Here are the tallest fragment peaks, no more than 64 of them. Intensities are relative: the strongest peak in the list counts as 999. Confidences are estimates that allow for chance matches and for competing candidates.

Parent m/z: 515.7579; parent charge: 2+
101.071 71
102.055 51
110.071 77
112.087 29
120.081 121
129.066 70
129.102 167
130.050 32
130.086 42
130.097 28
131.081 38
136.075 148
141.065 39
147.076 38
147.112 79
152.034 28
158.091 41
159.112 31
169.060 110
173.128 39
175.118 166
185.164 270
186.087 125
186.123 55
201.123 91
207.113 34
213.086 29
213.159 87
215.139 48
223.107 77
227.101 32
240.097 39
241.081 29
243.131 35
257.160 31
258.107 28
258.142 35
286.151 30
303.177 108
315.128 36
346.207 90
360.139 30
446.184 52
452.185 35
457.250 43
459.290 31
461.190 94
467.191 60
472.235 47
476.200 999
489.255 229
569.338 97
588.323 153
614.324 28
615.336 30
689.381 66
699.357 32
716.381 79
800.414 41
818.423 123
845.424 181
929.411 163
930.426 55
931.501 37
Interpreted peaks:
- y1, 175.118
- y3, 303.177
- y4, 489.255
- y5, 588.323
- y6, 716.381
- y7, 845.424
- b2, 186.087
- b3, 315.128
- y3-NH3, 286.151
- y6-NH3, 699.357
- b2-NH3, 169.060
- a2, 158.091
- Q immonium, 101.071
- E immonium, 102.055
- R-NH3 immonium, 112.087
ID: GQEQVWGAR
Posterior probability: 99%
Modified residues: none
Formula: C44H67N15O14
Calculated monoisotopic mass: 1029.4992 Da
Precursor mass error: +2.0 ppm
Bond coverage: 6 of 8
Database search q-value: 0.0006
Precursor neutral mass: 1029.501 Da
Order taken from the database: G1-Q2, G7-A8

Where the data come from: Sample from Drosophila melanogaster. Proteolysis was carried out with trypsin. Acquired on Q Exactive with HCD.